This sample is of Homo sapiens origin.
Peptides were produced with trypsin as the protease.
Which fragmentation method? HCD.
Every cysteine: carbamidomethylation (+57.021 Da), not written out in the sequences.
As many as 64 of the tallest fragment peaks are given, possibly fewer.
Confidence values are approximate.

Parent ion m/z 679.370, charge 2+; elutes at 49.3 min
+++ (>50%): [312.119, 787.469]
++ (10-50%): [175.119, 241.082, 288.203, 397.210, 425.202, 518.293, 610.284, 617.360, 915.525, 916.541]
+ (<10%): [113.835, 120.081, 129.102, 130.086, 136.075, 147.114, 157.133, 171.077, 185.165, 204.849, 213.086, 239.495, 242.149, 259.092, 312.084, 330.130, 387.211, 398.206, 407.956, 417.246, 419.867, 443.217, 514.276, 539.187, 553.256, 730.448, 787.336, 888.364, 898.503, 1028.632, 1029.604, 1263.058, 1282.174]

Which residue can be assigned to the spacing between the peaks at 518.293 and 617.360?
A residue mass of 99.068, that of valine (V), matches the observed gap of 99.067.

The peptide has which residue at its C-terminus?
Arginine, i.e. R.

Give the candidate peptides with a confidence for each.
[Acetyl]-SEALQGLVTELR
Reliability: confident

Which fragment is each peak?
y1 175.119; y2 288.203; y3 417.246; y4 518.293; y5 617.360; y6 730.448; y7 787.469; y8 915.525; b2 259.092; b3 330.130; b4 443.217; y8-NH3 898.503; b2-H2O 241.082; b3-H2O 312.119; b4-H2O 425.202; b5-H2O 553.256; b6-H2O 610.284; int. LQ 242.149

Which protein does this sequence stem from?
Rho GTPase-activating protein 22 (ARHGAP22, Q7Z5H3), residues 596 to 607.